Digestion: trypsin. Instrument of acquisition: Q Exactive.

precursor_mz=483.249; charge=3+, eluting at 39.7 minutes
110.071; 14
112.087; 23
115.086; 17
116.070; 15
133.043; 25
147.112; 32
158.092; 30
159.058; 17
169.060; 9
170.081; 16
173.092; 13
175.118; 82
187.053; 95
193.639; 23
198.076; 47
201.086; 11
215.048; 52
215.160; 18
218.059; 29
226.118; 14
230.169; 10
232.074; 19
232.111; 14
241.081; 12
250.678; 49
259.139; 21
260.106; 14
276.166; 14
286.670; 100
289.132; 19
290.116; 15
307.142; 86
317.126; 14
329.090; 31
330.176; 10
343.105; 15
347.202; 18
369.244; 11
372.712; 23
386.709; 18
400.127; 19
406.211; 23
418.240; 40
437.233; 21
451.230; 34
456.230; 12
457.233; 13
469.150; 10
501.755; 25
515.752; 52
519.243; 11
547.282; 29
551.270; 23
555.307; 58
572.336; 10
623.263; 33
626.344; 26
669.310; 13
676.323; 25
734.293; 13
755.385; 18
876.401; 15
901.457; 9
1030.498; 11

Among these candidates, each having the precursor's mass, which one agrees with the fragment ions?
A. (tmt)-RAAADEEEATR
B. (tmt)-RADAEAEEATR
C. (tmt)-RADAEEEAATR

The answer is (tmt)-RADAEEEAATR, option C.

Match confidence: 99%
What each peak is: 175.118: y1 | 276.166: y2 | 347.202: y3 | 418.240: y4 | 547.282: y5 | 676.323: y6 | 876.401: y8 | 193.639: b1++ | 572.336: b3 | 286.670: b3++ | 386.709: b5++ | 901.457: b6 | 451.230: b6++ | 1030.498: b7 | 515.752: b7++ | 551.270: b8++ | 158.092: y1-NH3 | 259.139: y2-NH3 | 330.176: y3-NH3 | 555.307: b3-NH3 | 626.344: b4-NH3 | 755.385: b5-NH3 | 173.092: internal-AT | 201.086: internal-AE | 112.087: Imm-R-NH3 | 230.169: whole tag